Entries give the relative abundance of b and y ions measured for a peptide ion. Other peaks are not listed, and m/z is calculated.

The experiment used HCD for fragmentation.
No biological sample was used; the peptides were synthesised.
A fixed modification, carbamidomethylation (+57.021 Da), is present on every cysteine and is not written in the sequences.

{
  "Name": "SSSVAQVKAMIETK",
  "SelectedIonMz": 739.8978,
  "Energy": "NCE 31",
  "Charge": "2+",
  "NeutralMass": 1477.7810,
  "peaks": [[147.113,62,"y1"],[175.071,15,"b2"],[248.160,100,"y2"],[262.103,30,"b3"],[361.172,22,"b4"],[377.203,25,"y3"],[432.209,22,"b5"],[490.287,18,"y4"],[559.816,58,"y10++"],[609.350,26,"y11++"],[621.328,17,"y5"],[652.866,42,"y12++"],[659.336,22,"b7"],[666.845,12,"b13++"],[692.365,52,"y6"],[696.382,16,"y13++"],[787.431,10,"b8"],[820.460,81,"y7"],[858.468,20,"b9"],[919.528,60,"y8"],[989.508,22,"b10"],[1047.587,62,"y9"],[1102.593,20,"b11"],[1118.624,91,"y10"],[1217.692,7,"y11"],[1231.635,23,"b12"],[1304.724,11,"y12"],[1332.683,7,"b13"]]
}

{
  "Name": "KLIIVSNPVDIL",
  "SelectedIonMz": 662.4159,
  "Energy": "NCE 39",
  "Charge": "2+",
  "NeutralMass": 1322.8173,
  "peaks": [[132.102,12,"y1"],[242.186,9,"b2"],[245.186,25,"y2"],[355.270,34,"b3"],[384.753,2,"b7++"],[433.279,2,"b8++"],[468.354,43,"b4"],[556.334,8,"y5"],[567.423,47,"b5"],[654.455,20,"b6"],[768.498,100,"b7"],[865.551,4,"b8"],[964.619,4,"b9"],[1079.646,27,"b10"]]
}

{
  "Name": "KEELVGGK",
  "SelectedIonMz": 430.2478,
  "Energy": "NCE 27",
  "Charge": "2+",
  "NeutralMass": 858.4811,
  "peaks": [[147.113,100,"y1"],[258.145,7,"b2"],[500.271,9,"b4"],[599.340,6,"b5"],[713.383,28,"b7"],[731.393,14,"y7"]]
}

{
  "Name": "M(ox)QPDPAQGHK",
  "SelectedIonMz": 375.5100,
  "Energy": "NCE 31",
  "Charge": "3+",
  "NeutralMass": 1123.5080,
  "peaks": [[147.113,30,"y1"],[276.101,73,"b2"],[284.172,27,"y2"],[319.174,81,"y6++"],[341.193,43,"y3"],[425.214,34,"y8++"],[469.252,57,"y4"],[488.181,75,"b4"],[540.289,29,"y5"],[585.234,11,"b5"],[637.342,100,"y6"],[752.369,11,"y7"]]
}

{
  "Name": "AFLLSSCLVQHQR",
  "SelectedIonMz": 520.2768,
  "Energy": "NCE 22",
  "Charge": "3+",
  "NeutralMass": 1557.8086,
  "peaks": [[175.119,1,"y1"],[219.113,27,"b2"],[303.178,1,"y2"],[332.197,17,"b3"],[440.236,2,"y3"],[445.281,3,"b4"],[470.743,2,"y7++"],[514.259,13,"y8++"],[532.313,1,"b5"],[557.775,53,"y9++"],[568.295,3,"y4"],[614.317,70,"y10++"],[667.363,2,"y5"],[670.859,100,"y11++"],[744.393,5,"y12++"],[780.448,1,"y6"],[1027.510,1,"y8"],[1114.542,1,"y9"]]
}